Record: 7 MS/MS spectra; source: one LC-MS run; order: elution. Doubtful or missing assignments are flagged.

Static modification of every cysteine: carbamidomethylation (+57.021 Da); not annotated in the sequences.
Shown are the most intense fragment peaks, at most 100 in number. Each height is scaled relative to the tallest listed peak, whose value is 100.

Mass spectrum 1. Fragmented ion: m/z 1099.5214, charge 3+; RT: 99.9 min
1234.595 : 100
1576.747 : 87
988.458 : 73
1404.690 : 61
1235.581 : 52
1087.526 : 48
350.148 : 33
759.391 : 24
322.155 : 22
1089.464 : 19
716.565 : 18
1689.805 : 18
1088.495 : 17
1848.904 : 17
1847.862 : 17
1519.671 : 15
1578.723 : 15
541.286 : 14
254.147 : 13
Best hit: ESKN(+0.98)DPELGKYWASLGDGIFVNDAFGTAHR as its M+1 isotope 0.70; ESKNDPELGKYWASLGDGIFVNDAFGTAHR as its M+2 isotope 0.15
A deamidated peptide is hard to tell from a heavier isotope of the unmodified one.
Fragment annotation (top candidate):
322.155: internal-YW-CO
350.148: internal-YW
541.286: y_5
759.391: y_7
988.458: y_9
1087.526: y_10
1234.595: y_11
1404.690: y_13
1576.747: y_15

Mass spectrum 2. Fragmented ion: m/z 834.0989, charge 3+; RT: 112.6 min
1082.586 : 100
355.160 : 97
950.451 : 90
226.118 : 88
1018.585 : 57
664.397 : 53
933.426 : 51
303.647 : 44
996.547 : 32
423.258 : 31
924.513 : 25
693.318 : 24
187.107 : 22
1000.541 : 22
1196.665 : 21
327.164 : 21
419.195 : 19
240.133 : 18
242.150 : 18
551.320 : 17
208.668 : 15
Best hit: VSANGKEYTPQEISAM(+15.99)ILQYLK as its M+1 isotope 0.90
Chemical formula: C111H179N27O36S
Calculated mass: 2498.2727 Da
Bonds covered: 7 of 21
Fragment annotation:
187.107: b_2
226.118: internal-PQ
240.133: b_3-H2O
242.150: internal-LQ
327.164: internal-TPQ
355.160: b_4-NH3
419.195: internal-ISAM(+15.99)
423.258: y_3
551.320: y_4
664.397: y_5
924.513: y_7
933.426: b_9-NH3
950.451: b_9
1018.585: y_9-CH4SO
1082.586: y_9

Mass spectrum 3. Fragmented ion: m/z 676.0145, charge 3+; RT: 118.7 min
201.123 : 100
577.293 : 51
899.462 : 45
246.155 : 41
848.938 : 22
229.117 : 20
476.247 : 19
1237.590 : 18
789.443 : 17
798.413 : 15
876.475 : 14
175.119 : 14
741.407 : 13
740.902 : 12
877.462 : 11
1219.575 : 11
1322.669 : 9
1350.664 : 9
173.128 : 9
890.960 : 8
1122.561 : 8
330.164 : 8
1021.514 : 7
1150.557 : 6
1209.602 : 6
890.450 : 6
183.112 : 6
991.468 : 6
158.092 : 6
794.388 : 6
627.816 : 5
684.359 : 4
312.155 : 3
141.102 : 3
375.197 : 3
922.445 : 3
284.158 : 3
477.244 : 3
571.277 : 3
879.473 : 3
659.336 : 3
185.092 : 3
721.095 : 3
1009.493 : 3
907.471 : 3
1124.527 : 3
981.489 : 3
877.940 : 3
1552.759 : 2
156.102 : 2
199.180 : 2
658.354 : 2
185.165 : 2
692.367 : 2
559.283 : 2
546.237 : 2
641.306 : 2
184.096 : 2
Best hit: DLTTDLLINESIVTTEAR with a sodium ion in place of a proton (+21.982 Da) (unlocalised) 0.90
Fragment annotation:
158.092: y_1-NH3
175.119: y_1
201.123: a_2
229.117: b_2
246.155: y_2
312.155: b_3-H2O
330.164: b_3
375.197: y_3
476.247: y_4
546.237: b_5
559.283: y_5-H2O
571.277: y_10++
577.293: y_5
627.816: y_11++
641.306: b_6-H2O
658.354: y_6-H2O
684.359: y_12++
740.902: y_13++
741.407: y_13++ M+1
789.443: y_7
798.413: y_14++
848.938: y_15++
876.475: y_8
890.450: y_16-H2O++
890.960: y_16-NH3++
899.462: y_16++
1009.493: y_9-H2O
1122.561: a_10
1124.527: y_10-NH3
1150.557: b_10
1209.602: a_11
1219.575: b_11-H2O
1237.590: b_11
1350.664: b_12

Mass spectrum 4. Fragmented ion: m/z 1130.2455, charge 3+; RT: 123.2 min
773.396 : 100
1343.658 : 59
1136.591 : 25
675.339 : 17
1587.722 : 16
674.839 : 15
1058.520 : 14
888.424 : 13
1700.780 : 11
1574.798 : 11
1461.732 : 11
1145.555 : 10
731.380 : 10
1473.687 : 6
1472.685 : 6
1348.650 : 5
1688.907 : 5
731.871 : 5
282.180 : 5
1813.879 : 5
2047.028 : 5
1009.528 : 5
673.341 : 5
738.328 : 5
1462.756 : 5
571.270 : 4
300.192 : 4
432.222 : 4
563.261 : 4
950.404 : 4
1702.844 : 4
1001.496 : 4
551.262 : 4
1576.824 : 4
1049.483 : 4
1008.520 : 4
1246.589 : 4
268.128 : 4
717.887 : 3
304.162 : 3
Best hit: VSIVCALQHQPDLIILDEPTSGLDPLMQER as its M+1 isotope 0.99
Chemical formula: C147H243N39O48S2
Calculated mass: 3386.7214 Da
Bonds covered: 18 of 29
Fragment annotation:
282.180: b_3-H2O
300.192: b_3
304.162: y_2
432.222: y_3
563.261: y_4
571.270: internal-PTSGLD
674.839: b_12++
675.339: b_12++ M+1
731.380: b_13++
773.396: y_6
888.424: y_7
1001.496: y_8
1008.520: b_9
1009.528: b_9 M+1
1058.520: y_9
1136.591: b_10
1145.555: y_10
1246.589: y_11
1343.658: y_12
1348.650: b_12
1461.732: b_13
1472.685: y_13
1473.687: y_13 M+1
1587.722: y_14
1813.879: y_16

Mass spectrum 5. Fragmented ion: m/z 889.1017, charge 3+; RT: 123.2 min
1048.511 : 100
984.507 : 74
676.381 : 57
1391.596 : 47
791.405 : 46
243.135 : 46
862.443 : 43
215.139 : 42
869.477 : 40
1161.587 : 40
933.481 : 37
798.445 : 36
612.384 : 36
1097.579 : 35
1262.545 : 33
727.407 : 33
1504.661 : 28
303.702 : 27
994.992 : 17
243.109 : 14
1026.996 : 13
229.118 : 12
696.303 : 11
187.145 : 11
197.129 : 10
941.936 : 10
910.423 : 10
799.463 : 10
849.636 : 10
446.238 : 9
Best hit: IENQQGIDNIDEIIDAADGIM(+15.99)IAR and a sodium ion in place of a proton (+21.982 Da), position not fixed by the fragments 0.40
Fragment annotation:
215.139: a_2
229.118: internal-ID
243.109: internal-NQ
243.135: b_2
612.384: y_6-CH4SO
676.381: y_6
727.407: y_7-CH4SO
791.405: y_7
798.445: y_8-CH4SO
862.443: y_8
869.477: y_9-CH4SO
933.481: y_9
941.936: y_17++
984.507: y_10-CH4SO
994.992: y_19-CH4SO++
1026.996: y_19++
1048.511: y_10
1161.587: y_11
1262.545: b_11
1391.596: b_12
1504.661: b_13

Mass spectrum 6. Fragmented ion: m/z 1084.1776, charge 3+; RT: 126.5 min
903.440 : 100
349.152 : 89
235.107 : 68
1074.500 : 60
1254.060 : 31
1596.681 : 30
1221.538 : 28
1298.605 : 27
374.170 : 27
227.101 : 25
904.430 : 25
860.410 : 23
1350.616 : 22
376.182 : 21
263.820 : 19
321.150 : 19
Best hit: SFNLGPEPEFFLFKMDEFGNPTTEVNDK as its M+1 isotope 0.90
Chemical formula: C149H213N33O47S
Calculated mass: 3248.5012 Da
Bonds covered: 7 of 27
Fragment annotation:
227.101: internal-PE
235.107: b_2
349.152: b_3
374.170: internal-PEF
376.182: y_3
903.440: y_8
1074.500: y_10
1350.616: y_12
1596.681: y_14

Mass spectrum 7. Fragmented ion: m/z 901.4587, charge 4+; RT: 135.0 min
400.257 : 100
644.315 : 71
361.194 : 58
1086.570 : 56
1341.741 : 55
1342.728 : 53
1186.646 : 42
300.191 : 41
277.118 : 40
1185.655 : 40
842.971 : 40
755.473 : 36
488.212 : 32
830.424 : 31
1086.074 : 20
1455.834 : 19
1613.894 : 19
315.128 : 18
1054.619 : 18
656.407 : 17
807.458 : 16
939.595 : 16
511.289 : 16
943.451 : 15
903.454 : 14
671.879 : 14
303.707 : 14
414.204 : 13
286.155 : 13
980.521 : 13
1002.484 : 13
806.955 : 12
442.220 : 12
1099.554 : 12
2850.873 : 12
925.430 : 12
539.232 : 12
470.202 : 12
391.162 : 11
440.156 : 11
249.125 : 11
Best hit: unassigned

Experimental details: This one is from Streptococcus mutans serotype C. Sample details: material: cytoplasmic membrane; medium: Terleckyj defined medium; genotype: sfp deletion. The enzyme used for digestion was trypsin. The instrument was Q Exactive HF.